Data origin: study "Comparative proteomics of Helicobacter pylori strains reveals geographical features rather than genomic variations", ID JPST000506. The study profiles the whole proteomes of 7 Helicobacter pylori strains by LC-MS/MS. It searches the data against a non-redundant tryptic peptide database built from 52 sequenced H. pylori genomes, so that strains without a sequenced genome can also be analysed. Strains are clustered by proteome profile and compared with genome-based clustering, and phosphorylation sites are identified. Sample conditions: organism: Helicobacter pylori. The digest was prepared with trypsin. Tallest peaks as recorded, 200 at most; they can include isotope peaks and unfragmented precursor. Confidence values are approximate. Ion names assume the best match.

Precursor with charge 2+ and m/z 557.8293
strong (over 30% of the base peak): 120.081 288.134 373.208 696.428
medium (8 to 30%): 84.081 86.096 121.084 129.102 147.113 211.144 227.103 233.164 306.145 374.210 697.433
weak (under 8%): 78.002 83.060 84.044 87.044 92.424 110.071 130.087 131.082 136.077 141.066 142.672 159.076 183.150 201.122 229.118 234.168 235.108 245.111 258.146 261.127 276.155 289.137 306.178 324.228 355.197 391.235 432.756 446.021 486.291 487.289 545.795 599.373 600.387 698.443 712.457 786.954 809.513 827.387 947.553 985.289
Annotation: y1 = 147.113 | y2 = 276.155 | y3 = 373.208 | y4 = 486.291 | y5 = 599.373 | y6 = 696.428 | y7 = 809.513 | b2 = 159.076 | b3 = 306.145 | y1-H2O = 129.102 | y1-NH3 = 130.087 | y2-H2O = 258.146 | y3-H2O = 355.197 | b2-H2O = 141.066 | b3-H2O = 288.134 | a2 = 131.082 | IP-CO internal = 183.150 | IP internal = 211.144 | PE internal = 227.103 | SF internal = 235.108 | IPL internal = 324.228 | imm E-H2O = 84.044 | imm K-NH3 = 84.081 | imm L/I = 86.096 | imm F = 120.081 | imm F iso1 = 121.084 | b3-H2O iso1 = 289.137 | y3 iso1 = 374.210 | y6 iso1 = 697.433 | y6 iso2 = 698.443
Sequence: ASFIPLLPEK
Reliability: 0.99
Modified residues: none
Molecular formula: C54H87N11O14
Backbone bonds with an ion: 8 of 9
Protein: 6-phosphogluconolactonase (pgl, O25730)
Residues: 97-106
Precursor neutral mass: 1113.644 Da
Order not fixed by the main ion series: A1-S2